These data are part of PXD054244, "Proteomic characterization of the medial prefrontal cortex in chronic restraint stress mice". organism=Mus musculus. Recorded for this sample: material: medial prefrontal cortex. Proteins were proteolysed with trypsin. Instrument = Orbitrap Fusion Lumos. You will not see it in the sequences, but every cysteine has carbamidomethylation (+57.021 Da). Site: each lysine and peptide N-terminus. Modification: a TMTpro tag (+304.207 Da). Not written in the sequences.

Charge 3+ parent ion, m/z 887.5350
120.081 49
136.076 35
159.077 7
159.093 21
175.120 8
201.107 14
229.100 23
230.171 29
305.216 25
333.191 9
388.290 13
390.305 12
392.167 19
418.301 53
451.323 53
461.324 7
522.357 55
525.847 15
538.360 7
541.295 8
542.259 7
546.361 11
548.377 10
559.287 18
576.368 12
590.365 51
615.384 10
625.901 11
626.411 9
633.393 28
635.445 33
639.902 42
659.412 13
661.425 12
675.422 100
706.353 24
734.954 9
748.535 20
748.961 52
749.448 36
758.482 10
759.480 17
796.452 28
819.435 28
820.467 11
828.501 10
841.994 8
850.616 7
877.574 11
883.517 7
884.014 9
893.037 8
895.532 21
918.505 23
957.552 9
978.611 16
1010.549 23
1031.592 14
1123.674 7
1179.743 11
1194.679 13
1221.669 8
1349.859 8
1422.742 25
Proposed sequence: LKAEEVAFWTELLAK (0.99)
PTMs: only the fixed ones | Molecular formula: C107[13C]21H205N21[15N]6O32 | Calculated monoisotopic mass: 2659.5771 Da | Share of listed intensity explained: 51% | Backbone bonds with an ion: 14 of 14 | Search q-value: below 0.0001 | Order not fixed by the main ion series: none
Matched peaks: 451.323 -> y1+, 522.357 -> y2+, 635.445 -> y3+, 748.535 -> y4+, 877.574 -> y5+, 978.611 -> y6+, 418.301 -> b1+, 850.616 -> b2+, 461.324 -> b3++, 525.847 -> b4++, 1179.743 -> b5+, 590.365 -> b5++, 639.902 -> b6++, 1349.859 -> b7+, 675.422 -> b7++, 748.961 -> b8++, 841.994 -> b9++, 883.517 -> b10-H2O++, 884.014 -> b10-NH3++, 390.305 -> a1+, 120.081 -> Imm-F, 159.093 -> Imm-W, 305.216 -> intact tag
Apparently also in the isolation window: LQSYVNAGTPMYLVIFPEGTR (3+, m/z 887.47): 175.120 -> y1+, 333.191 -> y3+, 546.361 -> b2+, 559.287 -> y5+, 633.393 -> b3+, 706.353 -> y6+, 796.452 -> b4+, 819.435 -> y7+, 918.505 -> y8+, 1031.592 -> y9+